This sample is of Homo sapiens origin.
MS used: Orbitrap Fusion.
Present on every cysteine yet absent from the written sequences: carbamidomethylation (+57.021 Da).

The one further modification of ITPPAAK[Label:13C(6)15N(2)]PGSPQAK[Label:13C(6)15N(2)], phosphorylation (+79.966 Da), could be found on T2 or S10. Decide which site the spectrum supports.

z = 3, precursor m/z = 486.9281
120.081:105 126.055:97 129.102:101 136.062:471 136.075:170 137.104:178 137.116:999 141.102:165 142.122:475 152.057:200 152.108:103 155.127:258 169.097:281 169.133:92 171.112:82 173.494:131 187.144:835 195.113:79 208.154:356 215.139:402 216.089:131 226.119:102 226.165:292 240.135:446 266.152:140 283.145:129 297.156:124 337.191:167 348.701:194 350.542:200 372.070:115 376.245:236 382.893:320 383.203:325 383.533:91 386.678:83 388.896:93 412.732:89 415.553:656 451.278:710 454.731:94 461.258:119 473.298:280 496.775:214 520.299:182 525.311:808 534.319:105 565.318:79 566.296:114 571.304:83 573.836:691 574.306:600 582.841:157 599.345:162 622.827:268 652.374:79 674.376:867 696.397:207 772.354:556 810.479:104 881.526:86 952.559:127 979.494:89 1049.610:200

The site is S10, and the peptide is written ITPPAAK[Label:13C(6)15N(2)]PGS[Phospho]PQAK[Label:13C(6)15N(2)]. The assignment to S10 agrees with b2+ at 215.139, y12++ at 622.827 and y7+ at 772.354, while the assignment to T2 does not.

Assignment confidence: 0.99
Peak labels: y1-H2O+ (137.116); PA-CO internal (141.102); y1+ (155.127); PA internal (169.097); a2+ (187.144); PP internal (195.113); y2-H2O+ (208.154); b2+ (215.139); PQ internal (226.119); y2+ (226.165); PAA internal (240.135); PPA internal (266.152); PQA internal (297.156); y3-NH3+ (337.191); PAAK[Label:13C(6)15N(2)] internal (376.245); y11+++ (383.203); y11+++ isotope (383.533); y7++ (386.678); y12+++ (415.553); y4+ (451.278); y8++ (454.731); PPAAK[Label:13C(6)15N(2)] internal (473.298); y5-H3PO4+ (520.299); y11-H3PO4++ (525.311); y12-H3PO4++ (573.836); y11++ (574.306); y12++ (622.827); y7-H3PO4+ (674.376); y7+ (772.354); y8-H3PO4+ (810.479); y9-H3PO4+ (881.526); y10-H3PO4+ (952.559); y9+ (979.494); y11-H3PO4+ (1049.610)